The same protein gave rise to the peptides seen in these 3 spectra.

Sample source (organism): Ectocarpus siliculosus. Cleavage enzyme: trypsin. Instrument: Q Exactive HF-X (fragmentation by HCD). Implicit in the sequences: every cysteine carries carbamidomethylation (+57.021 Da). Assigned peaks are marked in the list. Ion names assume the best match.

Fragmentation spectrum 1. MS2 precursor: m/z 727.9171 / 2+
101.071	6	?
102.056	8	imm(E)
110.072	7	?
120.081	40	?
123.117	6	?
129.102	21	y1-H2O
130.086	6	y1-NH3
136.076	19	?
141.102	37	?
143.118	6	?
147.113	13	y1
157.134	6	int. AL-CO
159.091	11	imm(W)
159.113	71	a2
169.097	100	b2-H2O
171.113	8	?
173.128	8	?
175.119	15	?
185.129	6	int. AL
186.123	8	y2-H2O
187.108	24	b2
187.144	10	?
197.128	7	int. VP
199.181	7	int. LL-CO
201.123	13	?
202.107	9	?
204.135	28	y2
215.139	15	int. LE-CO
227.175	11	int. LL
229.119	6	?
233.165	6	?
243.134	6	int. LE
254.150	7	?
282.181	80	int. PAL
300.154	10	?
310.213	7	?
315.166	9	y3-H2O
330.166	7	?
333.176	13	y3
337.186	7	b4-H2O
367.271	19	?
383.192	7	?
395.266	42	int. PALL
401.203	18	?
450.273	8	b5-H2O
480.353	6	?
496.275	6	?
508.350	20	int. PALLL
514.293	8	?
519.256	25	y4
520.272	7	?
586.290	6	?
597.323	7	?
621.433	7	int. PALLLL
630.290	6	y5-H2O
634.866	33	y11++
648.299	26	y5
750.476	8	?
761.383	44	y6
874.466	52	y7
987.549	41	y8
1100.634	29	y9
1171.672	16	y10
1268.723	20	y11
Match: SVPALLLLEWEGK (99%)

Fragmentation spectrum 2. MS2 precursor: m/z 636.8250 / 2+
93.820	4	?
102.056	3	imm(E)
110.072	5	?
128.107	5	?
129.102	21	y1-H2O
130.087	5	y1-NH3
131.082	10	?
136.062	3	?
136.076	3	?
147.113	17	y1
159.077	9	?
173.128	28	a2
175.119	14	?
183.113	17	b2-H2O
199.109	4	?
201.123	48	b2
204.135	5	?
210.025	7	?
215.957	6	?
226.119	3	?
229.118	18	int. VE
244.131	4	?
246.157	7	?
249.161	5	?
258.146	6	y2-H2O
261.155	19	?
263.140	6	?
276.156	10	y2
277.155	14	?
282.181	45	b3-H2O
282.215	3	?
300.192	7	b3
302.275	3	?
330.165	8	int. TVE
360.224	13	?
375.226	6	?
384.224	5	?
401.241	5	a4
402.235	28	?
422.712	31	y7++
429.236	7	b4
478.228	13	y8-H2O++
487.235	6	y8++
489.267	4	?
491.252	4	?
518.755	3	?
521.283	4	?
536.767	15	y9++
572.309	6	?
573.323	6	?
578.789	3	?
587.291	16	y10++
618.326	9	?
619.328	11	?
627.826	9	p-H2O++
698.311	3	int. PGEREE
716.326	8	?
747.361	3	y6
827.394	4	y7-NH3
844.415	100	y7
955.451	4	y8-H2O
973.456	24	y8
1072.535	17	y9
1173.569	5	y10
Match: VTVEPGEREEK (99%)

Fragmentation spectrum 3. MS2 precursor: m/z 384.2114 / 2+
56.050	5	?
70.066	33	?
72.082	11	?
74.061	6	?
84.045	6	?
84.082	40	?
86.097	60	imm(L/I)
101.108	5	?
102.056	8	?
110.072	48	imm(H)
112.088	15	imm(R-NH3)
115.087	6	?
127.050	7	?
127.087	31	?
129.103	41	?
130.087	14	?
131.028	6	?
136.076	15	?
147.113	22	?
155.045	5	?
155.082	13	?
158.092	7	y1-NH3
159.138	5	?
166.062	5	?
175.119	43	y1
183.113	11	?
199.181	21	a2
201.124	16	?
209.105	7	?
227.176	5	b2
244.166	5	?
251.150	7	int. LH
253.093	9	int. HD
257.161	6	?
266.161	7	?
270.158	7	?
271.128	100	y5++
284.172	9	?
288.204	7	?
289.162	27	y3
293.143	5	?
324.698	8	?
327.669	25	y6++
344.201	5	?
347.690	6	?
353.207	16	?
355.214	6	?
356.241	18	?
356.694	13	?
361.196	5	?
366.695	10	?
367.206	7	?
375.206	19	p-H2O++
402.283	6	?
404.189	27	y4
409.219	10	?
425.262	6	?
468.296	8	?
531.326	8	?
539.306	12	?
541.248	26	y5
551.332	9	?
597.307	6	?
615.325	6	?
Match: ILHDGGR (99%)

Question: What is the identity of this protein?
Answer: Kinase (Esi_0030_0140, D8LKK9).

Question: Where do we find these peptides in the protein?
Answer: SVPALLLLEWEGK (154-166), ILHDGGR (179-185), VTVEPGEREEK (271-281).

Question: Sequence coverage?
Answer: covered=31; length=478 residues; coverage=6%